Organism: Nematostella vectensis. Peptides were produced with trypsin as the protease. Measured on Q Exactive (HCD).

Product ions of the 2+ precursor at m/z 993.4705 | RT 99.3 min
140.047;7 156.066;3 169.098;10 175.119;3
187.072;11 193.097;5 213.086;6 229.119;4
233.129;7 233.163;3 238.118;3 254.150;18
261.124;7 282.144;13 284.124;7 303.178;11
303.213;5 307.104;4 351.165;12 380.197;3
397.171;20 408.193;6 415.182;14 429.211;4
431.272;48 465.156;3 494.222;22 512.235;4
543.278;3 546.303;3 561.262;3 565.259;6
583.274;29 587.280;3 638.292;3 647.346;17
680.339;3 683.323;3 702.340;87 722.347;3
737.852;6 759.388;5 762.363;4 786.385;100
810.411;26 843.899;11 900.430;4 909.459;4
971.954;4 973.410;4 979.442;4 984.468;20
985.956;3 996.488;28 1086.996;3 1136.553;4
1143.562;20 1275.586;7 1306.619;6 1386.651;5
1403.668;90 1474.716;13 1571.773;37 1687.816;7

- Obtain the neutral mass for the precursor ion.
  The m/z less the proton mass (1.00728), all multiplied by 2, is 1984.926 Da.

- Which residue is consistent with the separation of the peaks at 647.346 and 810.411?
  A residue mass of 163.063, that of tyrosine (Y), matches the observed gap of 163.065.

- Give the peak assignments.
  m/z 303.21: y2
m/z 431.27: y3
m/z 546.30: y4
m/z 647.35: y5
m/z 810.41: y6
m/z 996.49: y7
m/z 1143.56: y8
m/z 1306.62: y9
m/z 1403.67: y10
m/z 702.34: y10 2+
m/z 1474.72: y11
m/z 737.85: y11 2+
m/z 1571.77: y12
m/z 786.39: y12 2+
m/z 843.90: y13 2+
m/z 900.43: y14 2+
m/z 187.07: b2
m/z 415.18: b4
m/z 512.24: b5
m/z 583.27: b6
m/z 1386.65: y10-NH3
m/z 282.14: b3-H2O
m/z 397.17: b4-H2O
m/z 494.22: b5-H2O
m/z 565.26: b6-H2O
m/z 984.47: p-H2O 2+
m/z 169.10: internal PA
m/z 213.09: internal DP
m/z 229.12: internal ID
m/z 233.13: internal PY-CO
m/z 261.12: internal PY
m/z 284.12: internal DPA
m/z 408.19: internal PYF
m/z 429.21: internal PAPY
m/z 762.36: internal PAPYFW

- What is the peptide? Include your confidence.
  EGIDPAPYFWYTDQRK
P(correct): 99%